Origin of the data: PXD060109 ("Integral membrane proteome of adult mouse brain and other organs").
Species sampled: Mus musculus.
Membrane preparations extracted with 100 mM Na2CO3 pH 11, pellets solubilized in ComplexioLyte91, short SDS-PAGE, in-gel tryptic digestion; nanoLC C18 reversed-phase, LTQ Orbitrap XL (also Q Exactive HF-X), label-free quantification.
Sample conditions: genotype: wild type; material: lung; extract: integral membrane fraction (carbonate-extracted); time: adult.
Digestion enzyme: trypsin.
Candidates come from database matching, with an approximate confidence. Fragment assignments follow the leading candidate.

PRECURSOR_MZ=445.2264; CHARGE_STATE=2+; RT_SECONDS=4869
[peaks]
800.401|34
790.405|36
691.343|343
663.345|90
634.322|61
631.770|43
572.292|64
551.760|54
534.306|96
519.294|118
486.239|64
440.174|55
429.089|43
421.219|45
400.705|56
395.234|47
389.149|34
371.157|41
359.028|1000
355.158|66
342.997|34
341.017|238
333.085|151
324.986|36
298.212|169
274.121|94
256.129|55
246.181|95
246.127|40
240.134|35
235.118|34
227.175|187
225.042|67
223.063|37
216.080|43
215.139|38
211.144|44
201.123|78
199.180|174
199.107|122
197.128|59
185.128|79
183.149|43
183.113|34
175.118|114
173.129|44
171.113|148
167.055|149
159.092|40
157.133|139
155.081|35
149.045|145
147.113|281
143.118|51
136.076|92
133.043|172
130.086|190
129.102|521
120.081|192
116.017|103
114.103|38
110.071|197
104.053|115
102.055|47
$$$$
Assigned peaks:
147.113 y1
246.181 y2
519.294 y4
634.322 y5
691.343 y6
199.107 b2
256.129 b3
371.157 b4
129.102 y1-H2O
130.086 y1-NH3
171.113 a2
333.085 int GDC(+57.02)
389.149 int DC(+57.02)L
133.043 imm(C(cam))
Possible identities:
- (+27.99)-GLGDC(+57.02)LVK 0.85
Error: +0.8 ppm; Matched intensity: 32%; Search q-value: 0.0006; Organism: Mus musculus; Measured neutral mass: 888.438 Da; Order not fixed by the main ion series: G1-L2, C5-L6